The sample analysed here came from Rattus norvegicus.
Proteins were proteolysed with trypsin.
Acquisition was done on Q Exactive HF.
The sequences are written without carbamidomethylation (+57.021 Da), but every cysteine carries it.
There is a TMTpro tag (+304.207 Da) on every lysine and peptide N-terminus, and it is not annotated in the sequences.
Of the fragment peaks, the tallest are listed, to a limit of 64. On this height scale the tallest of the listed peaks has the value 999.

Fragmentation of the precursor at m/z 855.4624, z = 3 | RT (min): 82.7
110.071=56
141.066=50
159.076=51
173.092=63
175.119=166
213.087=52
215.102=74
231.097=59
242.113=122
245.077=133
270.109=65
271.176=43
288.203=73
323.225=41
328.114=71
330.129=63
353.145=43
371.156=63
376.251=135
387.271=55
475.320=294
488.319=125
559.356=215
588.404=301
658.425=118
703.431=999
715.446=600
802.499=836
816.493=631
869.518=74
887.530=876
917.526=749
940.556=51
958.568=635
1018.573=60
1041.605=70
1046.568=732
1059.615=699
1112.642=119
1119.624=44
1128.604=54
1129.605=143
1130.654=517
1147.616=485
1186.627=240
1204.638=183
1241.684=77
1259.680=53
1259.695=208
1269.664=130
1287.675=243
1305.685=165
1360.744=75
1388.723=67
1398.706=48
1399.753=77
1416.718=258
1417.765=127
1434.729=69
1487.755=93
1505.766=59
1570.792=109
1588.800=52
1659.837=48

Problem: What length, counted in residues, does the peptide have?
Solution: 23 residues long.

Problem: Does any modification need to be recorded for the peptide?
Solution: No, none to report.

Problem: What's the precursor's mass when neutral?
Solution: Taking the proton mass 1.00728 off the m/z and then multiplying by 3 gives 2563.365 Da.

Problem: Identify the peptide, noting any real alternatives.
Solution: AVLDVDETGTEATAATGVATVIR (prob. 99%)

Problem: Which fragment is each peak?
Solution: 175.12: y1; 288.20: y2; 387.27: y3; 488.32: y4; 559.36: y5; 658.43: y6; 715.45: y7; 816.49: y8; 887.53: y9; 958.57: y10; 1059.62: y11; 1130.65: y12; 1259.70: y13; 1360.74: y14; 1417.77: y15; 376.25: b1; 475.32: b2; 588.40: b3; 703.43: b4; 802.50: b5; 917.53: b6; 1046.57: b7; 1147.62: b8; 1204.64: b9; 1305.69: b10; 1434.73: b11; 1505.77: b12; 271.18: y2-17; 869.52: y9-18; 940.56: y10-18; 1041.61: y11-18; 1112.64: y12-18; 1241.68: y13-18; 1399.75: y15-18; 1129.61: b8-18; 1186.63: b9-18; 1287.68: b10-18; 1416.72: b11-18; 1487.76: b12-18; 1588.80: b13-18; 1659.84: b14-18; 1018.57: a7; 1119.62: a8; 141.07: TG-18 internal; 159.08: TG internal; 173.09: AT internal; 213.09: ET-18 internal; 215.10: DV internal; 231.10: ET internal; 245.08: DE internal; 330.13: DVD internal

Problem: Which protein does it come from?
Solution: Serine protease inhibitor A3L (Serpina3l, P05544), residues 357 to 379.